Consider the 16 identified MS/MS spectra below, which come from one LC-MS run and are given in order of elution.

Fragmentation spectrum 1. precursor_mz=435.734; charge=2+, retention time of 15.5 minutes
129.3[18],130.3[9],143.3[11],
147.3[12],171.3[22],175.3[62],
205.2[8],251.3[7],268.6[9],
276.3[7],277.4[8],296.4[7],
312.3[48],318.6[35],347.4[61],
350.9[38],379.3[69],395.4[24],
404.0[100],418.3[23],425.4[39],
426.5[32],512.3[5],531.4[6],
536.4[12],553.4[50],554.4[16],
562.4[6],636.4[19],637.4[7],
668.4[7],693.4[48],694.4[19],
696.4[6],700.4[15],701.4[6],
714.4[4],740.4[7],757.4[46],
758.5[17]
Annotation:
y_1: 175.3
y_2: 312.3
y_3: 425.4
y_4: 553.4
y_4++: 277.4
y_5: 700.4
y_5++: 350.9
y_6: 757.4
y_6++: 379.3
b_2: 171.3
b_6: 696.4
y_4-NH3: 536.4
y_6-NH3: 740.4
a_2: 143.3
a_4: 418.3
a_5: 531.4
a_6: 668.4
y_4 M+1: 554.4
y_5 M+1: 701.4
y_6 M+1: 758.5
Likeliest peptide: LGM[+15.9949]QLHR
How sure: 0.99
Modified residues: oxidation on M3
Formula: C36H63N13O10S
Monoisotopic mass: 869.4542 Da

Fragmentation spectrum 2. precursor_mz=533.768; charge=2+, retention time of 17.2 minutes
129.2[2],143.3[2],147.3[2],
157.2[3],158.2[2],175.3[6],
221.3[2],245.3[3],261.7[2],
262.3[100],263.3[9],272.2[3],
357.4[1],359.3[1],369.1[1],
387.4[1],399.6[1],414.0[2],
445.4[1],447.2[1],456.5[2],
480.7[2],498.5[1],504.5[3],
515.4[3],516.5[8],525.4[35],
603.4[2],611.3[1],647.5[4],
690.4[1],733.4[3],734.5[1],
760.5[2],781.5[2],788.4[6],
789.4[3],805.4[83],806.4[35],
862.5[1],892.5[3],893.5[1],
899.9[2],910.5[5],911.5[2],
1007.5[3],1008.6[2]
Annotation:
y_1: 175.3
y_2: 262.3
y_7: 781.5
y_8: 910.5
b_5: 603.4
b_6: 690.4
b_7: 805.4
y_1-H2O: 157.2
y_2-NH3: 245.3
b_7-NH3: 788.4
a_1: 129.2
b_7-NH3 M+1: 789.4
b_7 M+1: 806.4
y_8 M+1: 911.5
Likeliest peptide: REAVFSDSR
How sure: 0.99
Modified residues: none
Formula: C44H71N15O16
Monoisotopic mass: 1065.5203 Da

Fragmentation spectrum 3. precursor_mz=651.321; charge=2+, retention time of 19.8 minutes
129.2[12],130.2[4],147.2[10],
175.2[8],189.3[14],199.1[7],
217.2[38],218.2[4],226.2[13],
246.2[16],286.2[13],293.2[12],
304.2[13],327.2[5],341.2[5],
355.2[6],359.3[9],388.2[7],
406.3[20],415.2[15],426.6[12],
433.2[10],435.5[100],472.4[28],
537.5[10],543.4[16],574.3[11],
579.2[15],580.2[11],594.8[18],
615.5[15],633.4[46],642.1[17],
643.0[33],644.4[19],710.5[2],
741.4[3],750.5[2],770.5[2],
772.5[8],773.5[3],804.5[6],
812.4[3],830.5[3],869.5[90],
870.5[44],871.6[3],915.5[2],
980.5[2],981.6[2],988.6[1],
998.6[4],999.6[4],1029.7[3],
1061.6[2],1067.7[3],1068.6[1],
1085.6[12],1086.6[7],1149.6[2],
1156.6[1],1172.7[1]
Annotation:
y_1: 175.2
y_4: 472.4
y_5: 543.4
y_6: 644.4
y_7: 772.5
y_8: 869.5
y_8++: 435.5
y_9: 998.6
y_10: 1085.6
b_2: 217.2
b_3: 304.2
b_4: 433.2
b_8: 830.5
y_9-H2O: 980.5
y_10-H2O: 1067.7
b_2-H2O: 199.1
b_3-H2O: 286.2
b_4-H2O: 415.2
b_7-H2O: 741.4
b_8-H2O: 812.4
a_2: 189.3
y_7 M+1: 773.5
y_8 M+1: 870.5
y_10 M+1: 1086.6
Likeliest peptide: SESEPQTAPTVR
How sure: 0.99
Modified residues: none
Formula: C53H88N16O22
Monoisotopic mass: 1300.6259 Da

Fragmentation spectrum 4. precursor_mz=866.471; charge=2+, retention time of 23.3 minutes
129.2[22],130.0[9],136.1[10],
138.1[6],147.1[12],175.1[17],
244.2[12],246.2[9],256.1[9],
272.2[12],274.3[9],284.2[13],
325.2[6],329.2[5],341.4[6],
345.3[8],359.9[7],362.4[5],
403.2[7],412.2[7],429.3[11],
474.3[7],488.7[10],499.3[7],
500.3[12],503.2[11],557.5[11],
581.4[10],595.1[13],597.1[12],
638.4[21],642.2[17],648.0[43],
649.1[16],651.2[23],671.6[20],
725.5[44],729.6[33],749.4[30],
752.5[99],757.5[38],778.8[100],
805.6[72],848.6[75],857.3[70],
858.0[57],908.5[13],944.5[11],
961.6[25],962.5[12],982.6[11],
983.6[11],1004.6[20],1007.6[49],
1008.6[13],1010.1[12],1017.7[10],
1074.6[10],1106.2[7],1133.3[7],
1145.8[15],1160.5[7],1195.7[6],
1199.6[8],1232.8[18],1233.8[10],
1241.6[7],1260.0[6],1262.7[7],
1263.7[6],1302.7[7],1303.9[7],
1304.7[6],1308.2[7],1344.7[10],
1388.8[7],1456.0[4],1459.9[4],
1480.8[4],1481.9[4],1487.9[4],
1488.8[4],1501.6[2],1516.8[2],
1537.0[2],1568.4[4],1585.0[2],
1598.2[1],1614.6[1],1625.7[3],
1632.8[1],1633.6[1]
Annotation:
y_1: 175.1
y_2: 246.2
y_3: 345.3
y_4: 474.3
y_7: 725.5
y_9: 961.6
y_10: 1074.6
y_11: 1145.8
y_12: 1232.8
b_3: 429.3
b_4: 500.3
b_8: 908.5
b_9: 1007.6
b_11++: 581.4
y_9-NH3: 944.5
b_2-H2O: 274.3
b_3-NH3: 412.2
precursor-H2O++: 857.3
imm(Y): 136.1
y_9 M+1: 962.5
b_9 M+1: 1008.6
y_12 M+1: 1233.8
Likeliest peptide: KYHASAIHVPGPEVAR
How sure: 0.99
Modified residues: none
Formula: C78H122N24O21
Monoisotopic mass: 1730.9216 Da

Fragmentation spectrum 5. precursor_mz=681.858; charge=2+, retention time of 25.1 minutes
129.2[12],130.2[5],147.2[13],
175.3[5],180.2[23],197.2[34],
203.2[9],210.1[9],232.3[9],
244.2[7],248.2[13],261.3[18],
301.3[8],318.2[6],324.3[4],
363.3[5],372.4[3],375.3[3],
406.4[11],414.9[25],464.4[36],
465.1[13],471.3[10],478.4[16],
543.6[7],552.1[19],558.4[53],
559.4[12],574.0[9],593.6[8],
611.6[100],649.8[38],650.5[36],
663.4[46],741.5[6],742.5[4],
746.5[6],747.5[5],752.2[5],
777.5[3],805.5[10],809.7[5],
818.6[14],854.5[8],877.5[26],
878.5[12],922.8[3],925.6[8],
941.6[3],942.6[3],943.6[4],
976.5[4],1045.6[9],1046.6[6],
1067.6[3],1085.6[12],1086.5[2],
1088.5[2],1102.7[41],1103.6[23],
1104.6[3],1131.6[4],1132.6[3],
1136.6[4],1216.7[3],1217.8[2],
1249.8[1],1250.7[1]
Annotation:
y_1: 147.2
y_5: 558.4
y_9: 1045.6
y_10: 1102.7
y_10++: 552.1
b_2: 261.3
b_3: 318.2
b_7: 805.5
b_10: 1088.5
b_11: 1216.7
y_1-H2O: 129.2
y_10-NH3: 1085.6
b_2-NH3: 244.2
b_9-H2O: 941.6
b_9-NH3: 942.6
a_7: 777.5
y_5 M+1: 559.4
y_9 M+1: 1046.6
y_10-NH3 M+1: 1086.5
y_10 M+1: 1103.6
b_11 M+1: 1217.8
Likeliest peptide: IM[+15.9949]GPNYIPGEKK
How sure: 0.99
Modified residues: oxidation on M2
Formula: C61H99N15O18S
Monoisotopic mass: 1361.7013 Da
Protein: Elongation factor 2 (LOS1, Q9ASR1)
Protein positions: 411-422
Protein's organism: Arabidopsis thaliana

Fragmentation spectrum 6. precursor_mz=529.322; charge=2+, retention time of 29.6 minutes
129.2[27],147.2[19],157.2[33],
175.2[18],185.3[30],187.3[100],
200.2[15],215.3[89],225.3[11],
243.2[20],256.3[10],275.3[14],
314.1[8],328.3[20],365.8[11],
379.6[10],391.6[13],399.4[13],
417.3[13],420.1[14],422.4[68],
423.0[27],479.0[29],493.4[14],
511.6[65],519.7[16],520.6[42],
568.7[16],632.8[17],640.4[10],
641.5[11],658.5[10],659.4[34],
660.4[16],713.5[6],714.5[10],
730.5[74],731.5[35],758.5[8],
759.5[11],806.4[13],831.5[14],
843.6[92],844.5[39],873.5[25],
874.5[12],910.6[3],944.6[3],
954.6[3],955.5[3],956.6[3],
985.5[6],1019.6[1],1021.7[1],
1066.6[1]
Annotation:
y_1: 175.2
y_3: 417.3
y_5: 659.4
y_6: 730.5
y_6++: 365.8
y_7: 843.6
y_7++: 422.4
y_8: 956.6
y_8++: 479.0
b_2: 215.3
b_3: 328.3
b_4: 399.4
b_6: 641.5
y_1-H2O: 157.2
y_6-NH3: 713.5
a_2: 187.3
precursor-H2O++: 520.6
y_5 M+1: 660.4
y_6 M+1: 731.5
y_7 M+1: 844.5
Likeliest peptide: TLLAELNKR
How sure: 0.99
Modified residues: none
Formula: C46H84N14O14
Monoisotopic mass: 1056.6291 Da

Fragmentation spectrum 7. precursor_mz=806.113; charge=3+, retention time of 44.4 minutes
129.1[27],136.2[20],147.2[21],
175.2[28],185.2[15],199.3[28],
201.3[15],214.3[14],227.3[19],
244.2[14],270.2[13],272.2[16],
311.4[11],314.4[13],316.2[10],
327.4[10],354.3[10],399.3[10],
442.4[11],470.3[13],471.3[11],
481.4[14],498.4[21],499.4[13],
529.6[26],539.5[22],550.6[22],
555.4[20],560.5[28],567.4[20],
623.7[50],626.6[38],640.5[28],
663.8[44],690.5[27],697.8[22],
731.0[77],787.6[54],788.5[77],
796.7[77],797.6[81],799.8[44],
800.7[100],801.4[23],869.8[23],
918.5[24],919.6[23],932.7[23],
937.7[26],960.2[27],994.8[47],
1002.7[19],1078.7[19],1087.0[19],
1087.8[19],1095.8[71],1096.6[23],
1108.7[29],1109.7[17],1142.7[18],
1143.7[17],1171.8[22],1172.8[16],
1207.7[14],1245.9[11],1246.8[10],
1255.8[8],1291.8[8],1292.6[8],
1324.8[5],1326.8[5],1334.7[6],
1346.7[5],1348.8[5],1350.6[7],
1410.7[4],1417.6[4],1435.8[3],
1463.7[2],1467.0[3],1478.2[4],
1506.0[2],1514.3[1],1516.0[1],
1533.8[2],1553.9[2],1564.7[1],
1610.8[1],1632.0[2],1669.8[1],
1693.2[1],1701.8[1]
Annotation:
y_1: 175.2
y_3++: 201.3
y_4: 498.4
y_6: 640.5
y_9: 937.7
y_11: 1108.7
y_12: 1245.9
y_12++: 623.7
y_16++: 869.8
y_18+++: 663.8
y_20++: 1095.8
y_20+++: 731.0
b_2: 227.3
b_3: 314.4
b_10: 1171.8
b_18++: 960.2
y_2-H2O: 270.2
y_4-NH3: 481.4
y_15-H2O++: 796.7
b_11-NH3: 1291.8
a_2: 199.3
y_18++ or y_10: 994.8
y_11 M+1: 1109.7
b_10 M+1: 1172.8
y_12 M+1: 1246.8
b_11-NH3 M+1: 1292.6
Likeliest peptide: IISDHIQNHIHNGPSLAAPLIR
How sure: 0.99
Modified residues: none
Formula: C107H174N34O30
Monoisotopic mass: 2415.3135 Da

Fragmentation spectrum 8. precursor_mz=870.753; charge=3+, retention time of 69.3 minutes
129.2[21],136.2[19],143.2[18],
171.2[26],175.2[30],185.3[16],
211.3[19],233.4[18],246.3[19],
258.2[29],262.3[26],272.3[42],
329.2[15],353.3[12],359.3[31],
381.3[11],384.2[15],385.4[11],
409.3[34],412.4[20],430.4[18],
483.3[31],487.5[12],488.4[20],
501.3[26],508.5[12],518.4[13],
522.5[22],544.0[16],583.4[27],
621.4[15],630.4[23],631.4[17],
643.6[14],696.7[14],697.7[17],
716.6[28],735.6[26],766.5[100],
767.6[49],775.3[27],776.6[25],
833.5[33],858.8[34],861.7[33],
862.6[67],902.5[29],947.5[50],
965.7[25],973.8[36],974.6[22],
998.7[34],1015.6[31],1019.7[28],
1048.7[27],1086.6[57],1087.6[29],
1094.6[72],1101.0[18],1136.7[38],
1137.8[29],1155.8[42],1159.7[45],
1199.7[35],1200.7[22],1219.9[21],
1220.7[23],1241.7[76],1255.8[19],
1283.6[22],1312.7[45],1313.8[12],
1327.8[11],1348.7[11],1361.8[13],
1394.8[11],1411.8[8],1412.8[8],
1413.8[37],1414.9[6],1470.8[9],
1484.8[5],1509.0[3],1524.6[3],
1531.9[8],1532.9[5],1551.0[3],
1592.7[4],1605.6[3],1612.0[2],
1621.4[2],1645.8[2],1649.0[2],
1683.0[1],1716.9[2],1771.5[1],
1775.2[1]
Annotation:
y_1: 175.2
y_2: 262.3
y_3: 409.3
y_4: 522.5
y_6: 766.5
y_8: 965.7
y_8++: 483.3
y_10: 1136.7
y_11: 1283.6
y_12: 1411.8
b_8: 902.5
b_9: 1015.6
b_9++: 508.5
b_10: 1086.6
b_10++: 544.0
b_11: 1199.7
b_12: 1327.8
b_15: 1645.8
b_16: 1716.9
b_16++: 858.8
y_12-NH3: 1394.8
imm(Y): 136.2
y_6 M+1: 767.6
b_10 M+1: 1087.6
y_10 M+1: 1137.8
b_11 M+1: 1200.7
y_12 M+1: 1412.8
Likeliest peptide: YNTHDEAALAIQM[+15.9949]GNAQPFLFSR
How sure: 0.99
Modified residues: oxidation on M13
Formula: C115H172N32O36S
Monoisotopic mass: 2609.2333 Da

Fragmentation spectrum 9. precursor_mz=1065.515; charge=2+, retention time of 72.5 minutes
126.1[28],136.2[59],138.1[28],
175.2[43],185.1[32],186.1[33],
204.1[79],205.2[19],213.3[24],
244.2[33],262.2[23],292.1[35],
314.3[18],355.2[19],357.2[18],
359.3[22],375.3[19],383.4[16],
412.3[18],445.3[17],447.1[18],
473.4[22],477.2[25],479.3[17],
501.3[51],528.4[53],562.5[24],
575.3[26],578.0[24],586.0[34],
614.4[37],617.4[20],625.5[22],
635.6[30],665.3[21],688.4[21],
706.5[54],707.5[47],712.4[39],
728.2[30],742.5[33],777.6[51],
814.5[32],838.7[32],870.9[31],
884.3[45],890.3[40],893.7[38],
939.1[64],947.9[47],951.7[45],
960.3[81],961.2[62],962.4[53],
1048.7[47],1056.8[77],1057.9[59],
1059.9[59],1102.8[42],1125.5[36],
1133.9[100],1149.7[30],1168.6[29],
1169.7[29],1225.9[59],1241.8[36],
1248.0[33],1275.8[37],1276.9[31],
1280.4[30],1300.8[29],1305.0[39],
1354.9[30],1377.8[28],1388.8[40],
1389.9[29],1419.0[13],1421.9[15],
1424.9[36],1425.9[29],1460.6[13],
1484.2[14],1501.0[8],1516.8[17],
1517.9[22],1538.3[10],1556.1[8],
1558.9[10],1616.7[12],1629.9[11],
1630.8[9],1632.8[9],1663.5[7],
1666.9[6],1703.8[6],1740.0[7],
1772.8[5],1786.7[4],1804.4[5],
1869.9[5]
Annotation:
y_2: 262.2
y_3: 375.3
y_6: 706.5
y_7: 777.6
y_12: 1388.8
y_13: 1516.8
y_14: 1629.9
y_15++: 884.3
b_4: 501.3
b_5: 614.4
b_6: 742.5
b_12: 1424.9
y_3-H2O: 357.2
y_6-H2O: 688.4
a_4: 473.4
precursor-H2O++: 1056.8
imm(Y): 136.2
y_12 M+1: 1389.9
b_12 M+1: 1425.9
y_14 M+1: 1630.8
Likeliest peptide: SFEHLQGDYYIAPSFLDK
How sure: 0.98
Modified residues: none
Formula: C100H140N22O30
Monoisotopic mass: 2129.0106 Da

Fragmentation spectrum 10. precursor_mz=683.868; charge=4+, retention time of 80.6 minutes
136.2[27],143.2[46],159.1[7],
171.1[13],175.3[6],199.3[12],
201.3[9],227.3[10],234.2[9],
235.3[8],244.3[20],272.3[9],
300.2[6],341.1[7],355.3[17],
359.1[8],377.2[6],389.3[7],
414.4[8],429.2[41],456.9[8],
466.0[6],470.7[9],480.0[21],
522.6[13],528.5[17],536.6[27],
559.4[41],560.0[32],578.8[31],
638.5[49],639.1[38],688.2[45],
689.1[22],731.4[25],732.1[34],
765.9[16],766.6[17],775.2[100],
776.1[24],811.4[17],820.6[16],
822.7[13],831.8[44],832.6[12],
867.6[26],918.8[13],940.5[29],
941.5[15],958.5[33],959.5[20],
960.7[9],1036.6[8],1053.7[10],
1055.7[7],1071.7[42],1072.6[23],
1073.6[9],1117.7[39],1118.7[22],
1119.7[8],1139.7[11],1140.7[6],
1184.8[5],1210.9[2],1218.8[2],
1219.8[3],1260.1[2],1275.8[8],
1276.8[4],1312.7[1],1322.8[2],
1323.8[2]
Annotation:
y_7: 820.6
y_10: 1117.7
y_10++: 559.4
y_11: 1218.8
y_12: 1275.8
y_12++: 638.5
y_13++: 688.2
y_14++: 731.4
y_15++: 775.2
y_16++: 831.8
b_8: 958.5
b_8++: 480.0
b_9: 1071.7
b_9++: 536.6
b_10: 1184.8
y_15-H2O++: 765.9
y_16-H2O++: 822.7
b_8-H2O: 940.5
b_9-H2O: 1053.7
imm(Y): 136.2
b_8 M+1: 959.5
b_9 M+1: 1072.6
y_10 M+1: 1118.7
y_12 M+1: 1276.8
Likeliest peptide: TQHLDLSYLLSSVGTPSLSSTEIRK
How sure: 0.90
Modified residues: none
Formula: C119H198N32O41
Monoisotopic mass: 2731.4392 Da

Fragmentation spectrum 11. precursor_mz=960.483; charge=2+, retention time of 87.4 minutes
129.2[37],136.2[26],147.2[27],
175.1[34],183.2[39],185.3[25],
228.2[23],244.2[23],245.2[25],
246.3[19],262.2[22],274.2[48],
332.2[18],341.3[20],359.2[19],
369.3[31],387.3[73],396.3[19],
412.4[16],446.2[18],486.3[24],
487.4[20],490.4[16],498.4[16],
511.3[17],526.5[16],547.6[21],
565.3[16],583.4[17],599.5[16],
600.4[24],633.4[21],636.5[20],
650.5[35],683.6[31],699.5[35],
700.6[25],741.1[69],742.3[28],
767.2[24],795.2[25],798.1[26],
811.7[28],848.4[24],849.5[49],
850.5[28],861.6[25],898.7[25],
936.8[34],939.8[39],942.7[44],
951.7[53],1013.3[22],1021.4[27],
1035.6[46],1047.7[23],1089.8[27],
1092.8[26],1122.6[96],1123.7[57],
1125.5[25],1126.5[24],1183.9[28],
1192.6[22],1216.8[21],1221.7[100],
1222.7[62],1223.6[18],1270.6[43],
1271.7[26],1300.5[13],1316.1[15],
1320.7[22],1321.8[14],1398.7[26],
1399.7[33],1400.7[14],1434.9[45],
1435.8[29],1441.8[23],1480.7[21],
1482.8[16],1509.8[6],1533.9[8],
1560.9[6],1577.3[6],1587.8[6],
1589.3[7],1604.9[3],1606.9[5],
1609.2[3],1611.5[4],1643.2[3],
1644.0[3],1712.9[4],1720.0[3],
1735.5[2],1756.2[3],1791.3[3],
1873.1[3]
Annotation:
y_1: 175.1
y_7: 633.4
y_9: 849.5
y_10: 1035.6
y_11: 1122.6
y_12: 1221.7
y_13: 1320.7
y_14: 1434.9
y_15: 1533.9
b_2: 274.2
b_3: 387.3
b_4: 486.3
b_5: 600.4
b_6: 699.5
b_3-H2O: 369.3
b_5-NH3: 583.4
a_3: 359.2
precursor-H2O++: 951.7
y_9 M+1: 850.5
y_11 M+1: 1123.7
y_12 M+1: 1222.7
y_13 M+1: 1321.8
y_14 M+1: 1435.8
Likeliest peptide: SWLVNVVSWDTSAGAATR
How sure: 0.99
Modified residues: none
Formula: C85H130N24O27
Monoisotopic mass: 1918.9537 Da
Protein: Nuclear pore complex protein NUP133 (NUP133, F4IGA5)
Protein positions: 159-176
Protein's organism: Arabidopsis thaliana

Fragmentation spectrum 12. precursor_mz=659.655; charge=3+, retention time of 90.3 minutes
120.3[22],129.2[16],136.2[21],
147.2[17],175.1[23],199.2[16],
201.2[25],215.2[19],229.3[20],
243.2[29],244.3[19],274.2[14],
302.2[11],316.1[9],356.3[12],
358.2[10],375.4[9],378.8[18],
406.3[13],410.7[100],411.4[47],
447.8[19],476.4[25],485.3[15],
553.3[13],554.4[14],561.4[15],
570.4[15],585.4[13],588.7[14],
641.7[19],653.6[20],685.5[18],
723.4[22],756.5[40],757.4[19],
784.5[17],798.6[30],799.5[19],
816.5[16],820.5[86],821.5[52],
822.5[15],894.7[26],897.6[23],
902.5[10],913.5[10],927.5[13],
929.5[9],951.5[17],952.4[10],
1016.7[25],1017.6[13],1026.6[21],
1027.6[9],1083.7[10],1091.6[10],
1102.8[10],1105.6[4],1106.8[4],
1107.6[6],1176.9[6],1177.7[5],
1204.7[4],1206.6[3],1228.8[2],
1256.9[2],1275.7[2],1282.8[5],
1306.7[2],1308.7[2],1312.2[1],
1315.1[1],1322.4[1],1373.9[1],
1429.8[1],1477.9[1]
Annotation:
y_1: 175.1
y_3: 406.3
y_4: 553.3
y_6: 723.4
y_7: 820.5
y_7++: 410.7
y_8: 951.5
y_8++: 476.4
y_11: 1308.7
b_2: 243.2
b_3: 356.3
b_4: 485.3
b_7: 798.6
b_8: 897.6
b_9: 1026.6
a_2: 215.2
a_5 or b_10-H2O++: 570.4
b_7 M+1: 799.5
y_7 M+1: 821.5
y_8 M+1: 952.4
b_9 M+1: 1027.6
Likeliest peptide: LELELAEVEMPGLM[+15.9949]AC[+57.0215]R
How sure: 0.99
Modified residues: oxidation on M14 and carbamidomethylation on C16
Formula: C83H141N21O28S3
Monoisotopic mass: 1975.9417 Da

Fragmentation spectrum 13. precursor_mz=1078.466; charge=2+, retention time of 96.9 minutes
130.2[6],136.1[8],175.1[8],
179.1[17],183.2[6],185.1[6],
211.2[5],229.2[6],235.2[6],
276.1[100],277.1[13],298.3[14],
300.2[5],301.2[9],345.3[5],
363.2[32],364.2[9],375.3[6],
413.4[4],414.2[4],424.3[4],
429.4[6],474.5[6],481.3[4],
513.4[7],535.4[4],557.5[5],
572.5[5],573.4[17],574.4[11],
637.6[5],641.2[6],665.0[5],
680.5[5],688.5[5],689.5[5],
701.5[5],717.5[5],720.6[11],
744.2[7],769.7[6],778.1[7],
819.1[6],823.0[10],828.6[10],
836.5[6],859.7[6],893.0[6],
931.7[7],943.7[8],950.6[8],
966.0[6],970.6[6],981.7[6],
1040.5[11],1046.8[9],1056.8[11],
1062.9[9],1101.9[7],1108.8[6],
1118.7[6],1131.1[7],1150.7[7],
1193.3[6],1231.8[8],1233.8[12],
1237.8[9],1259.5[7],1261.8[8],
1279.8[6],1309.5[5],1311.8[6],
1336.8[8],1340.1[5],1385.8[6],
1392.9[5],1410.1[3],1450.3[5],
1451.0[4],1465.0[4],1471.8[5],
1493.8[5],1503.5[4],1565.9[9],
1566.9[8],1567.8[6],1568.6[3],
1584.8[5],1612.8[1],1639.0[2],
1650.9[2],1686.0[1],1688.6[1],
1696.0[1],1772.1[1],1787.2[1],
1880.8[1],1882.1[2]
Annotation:
y_1: 179.1
y_2: 276.1
y_3: 363.2
y_5: 573.4
y_7: 717.5
y_10: 1150.7
b_5: 474.5
b_7: 720.6
b_12: 1279.8
b_18: 1880.8
y_3-H2O: 345.3
b_3-H2O: 298.3
b_15-H2O: 1565.9
a_4: 375.3
y_3 M+1: 364.2
b_15-H2O M+1: 1566.9
Likeliest peptide: FPASAFVGNDC[+57.0215]LC[+57.0215]GSPLSPC[+57.0215]
How sure: 0.90
Modified residues: carbamidomethylation on C11, carbamidomethylation on C13 and carbamidomethylation on C20
Formula: C92H138N24O30S3
Monoisotopic mass: 2154.9173 Da

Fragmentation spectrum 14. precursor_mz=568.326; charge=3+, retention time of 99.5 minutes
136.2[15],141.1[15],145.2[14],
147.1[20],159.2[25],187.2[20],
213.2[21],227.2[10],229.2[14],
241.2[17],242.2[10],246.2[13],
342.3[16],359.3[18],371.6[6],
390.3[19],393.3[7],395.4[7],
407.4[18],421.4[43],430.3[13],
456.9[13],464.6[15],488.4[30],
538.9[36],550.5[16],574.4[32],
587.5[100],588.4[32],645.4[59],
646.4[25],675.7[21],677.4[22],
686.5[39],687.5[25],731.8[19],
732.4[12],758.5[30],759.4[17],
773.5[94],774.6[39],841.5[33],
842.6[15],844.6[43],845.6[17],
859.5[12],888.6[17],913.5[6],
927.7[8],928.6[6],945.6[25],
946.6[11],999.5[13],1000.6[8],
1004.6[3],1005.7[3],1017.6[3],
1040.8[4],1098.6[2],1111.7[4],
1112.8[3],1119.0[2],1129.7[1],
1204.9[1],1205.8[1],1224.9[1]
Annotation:
y_1: 147.1
y_2: 246.2
y_3: 359.3
y_4: 488.4
y_5: 587.5
y_6: 686.5
y_7: 773.5
y_8: 844.6
y_9: 945.6
y_11: 1129.7
b_5: 574.4
b_6: 645.4
b_7: 758.5
b_8: 859.5
b_8++: 430.3
b_10: 1017.6
y_2-NH3: 229.2
y_3-NH3: 342.3
y_9-H2O: 927.7
y_9-H2O++: 464.6
y_10-H2O: 1040.8
y_11-H2O: 1111.7
b_8-H2O: 841.5
b_8-H2O++: 421.4
b_9-H2O++: 456.9
b_10-H2O: 999.5
b_11-H2O: 1098.6
a_2: 141.1
imm(Y): 136.2
y_5 M+1: 588.4
b_6 M+1: 646.4
b_7 M+1: 759.4
y_7 M+1: 774.6
b_8-H2O M+1: 842.6
y_8 M+1: 845.6
y_9 M+1: 946.6
b_10-H2O M+1: 1000.6
y_11-H2O M+1: 1112.8
Likeliest peptide: APEYLALTASVVELVK
How sure: 0.99
Modified residues: none
Formula: C79H131N17O24
Monoisotopic mass: 1701.9553 Da

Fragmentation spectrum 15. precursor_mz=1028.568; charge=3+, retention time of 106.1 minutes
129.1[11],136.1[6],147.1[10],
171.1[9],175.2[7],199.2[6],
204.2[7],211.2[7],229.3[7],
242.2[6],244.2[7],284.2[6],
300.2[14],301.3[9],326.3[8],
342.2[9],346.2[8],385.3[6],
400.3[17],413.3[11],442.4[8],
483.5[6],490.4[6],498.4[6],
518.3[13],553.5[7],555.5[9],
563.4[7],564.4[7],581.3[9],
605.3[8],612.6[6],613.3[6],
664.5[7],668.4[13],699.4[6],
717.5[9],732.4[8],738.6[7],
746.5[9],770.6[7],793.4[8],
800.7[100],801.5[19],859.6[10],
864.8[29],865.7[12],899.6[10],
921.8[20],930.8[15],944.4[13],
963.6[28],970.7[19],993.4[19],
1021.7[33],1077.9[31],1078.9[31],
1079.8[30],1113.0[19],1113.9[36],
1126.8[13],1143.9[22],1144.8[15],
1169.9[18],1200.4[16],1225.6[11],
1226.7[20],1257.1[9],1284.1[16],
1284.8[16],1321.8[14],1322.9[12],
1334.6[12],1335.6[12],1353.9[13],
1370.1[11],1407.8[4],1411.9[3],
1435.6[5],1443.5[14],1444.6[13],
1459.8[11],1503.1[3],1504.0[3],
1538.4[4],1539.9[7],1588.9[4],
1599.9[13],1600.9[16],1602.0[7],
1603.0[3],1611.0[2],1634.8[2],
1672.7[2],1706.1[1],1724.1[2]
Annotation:
y_1: 175.2
y_9: 944.4
y_16: 1599.9
y_16++: 800.7
y_17++: 864.8
y_19++: 970.7
y_21++: 1077.9
y_22++: 1113.0
y_23++: 1169.9
y_26++: 1334.6
y_27++: 1370.1
y_28++: 1443.5
b_2: 199.2
b_3: 346.2
b_7: 746.5
y_7-NH3: 699.4
b_11-H2O: 1126.8
a_2: 171.1
a_6: 605.3
y_5 or b_5: 518.3
b_8 or b_17-H2O++: 859.6
y_24++ or b_12-NH3: 1226.7
y_25++ or b_25++: 1284.1
y_16 M+1: 1600.9
Likeliest peptide: VVM[+15.9949]ATDLLALTVLKPPGEFGADIVVGSAQR
How sure: 0.99
Modified residues: oxidation on M3
Formula: C138H231N35O42S
Monoisotopic mass: 3082.6737 Da

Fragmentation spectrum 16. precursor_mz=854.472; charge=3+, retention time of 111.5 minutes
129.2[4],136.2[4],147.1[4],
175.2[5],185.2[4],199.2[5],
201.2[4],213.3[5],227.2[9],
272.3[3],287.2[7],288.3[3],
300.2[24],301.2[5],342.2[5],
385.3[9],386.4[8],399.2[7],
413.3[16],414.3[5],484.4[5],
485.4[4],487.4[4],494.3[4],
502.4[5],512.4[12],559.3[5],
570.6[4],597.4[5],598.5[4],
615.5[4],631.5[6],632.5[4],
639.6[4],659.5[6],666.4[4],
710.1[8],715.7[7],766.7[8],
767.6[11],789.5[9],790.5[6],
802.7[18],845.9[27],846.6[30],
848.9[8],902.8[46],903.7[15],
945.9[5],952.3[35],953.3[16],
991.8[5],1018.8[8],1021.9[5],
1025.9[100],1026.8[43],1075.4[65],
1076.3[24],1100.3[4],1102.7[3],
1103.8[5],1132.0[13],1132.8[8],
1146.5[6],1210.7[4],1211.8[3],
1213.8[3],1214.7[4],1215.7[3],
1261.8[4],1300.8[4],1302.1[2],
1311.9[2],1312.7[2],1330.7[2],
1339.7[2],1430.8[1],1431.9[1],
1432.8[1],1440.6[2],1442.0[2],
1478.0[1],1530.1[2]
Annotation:
y_1: 175.2
y_11: 1261.8
y_13++: 766.7
y_14++: 802.7
y_15++: 845.9
y_16++: 902.8
y_17++: 952.3
y_18++: 1025.9
y_19++: 1075.4
y_20++: 1132.0
b_3: 300.2
b_4: 413.3
b_5: 512.4
b_6: 659.5
b_12: 1300.8
b_5-H2O: 494.3
a_3: 272.3
a_4: 385.3
b_4 M+1: 414.3
Likeliest peptide: ADLLVFVLSADRPLTESEVAFLR
How sure: 0.99
Modified residues: none
Formula: C117H189N29O35
Monoisotopic mass: 2560.3901 Da

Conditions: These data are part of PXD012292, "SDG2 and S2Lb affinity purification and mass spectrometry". The sample comes from Arabidopsis thaliana. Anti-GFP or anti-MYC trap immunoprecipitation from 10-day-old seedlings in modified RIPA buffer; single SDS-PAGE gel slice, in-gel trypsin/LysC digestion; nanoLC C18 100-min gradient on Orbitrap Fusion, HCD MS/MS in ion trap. Experimental condition: material: seedlings; time: 10 days old. The proteins were cleaved with trypsin. Instrument = Orbitrap Fusion. Fragment tolerance: 0.5 m/z.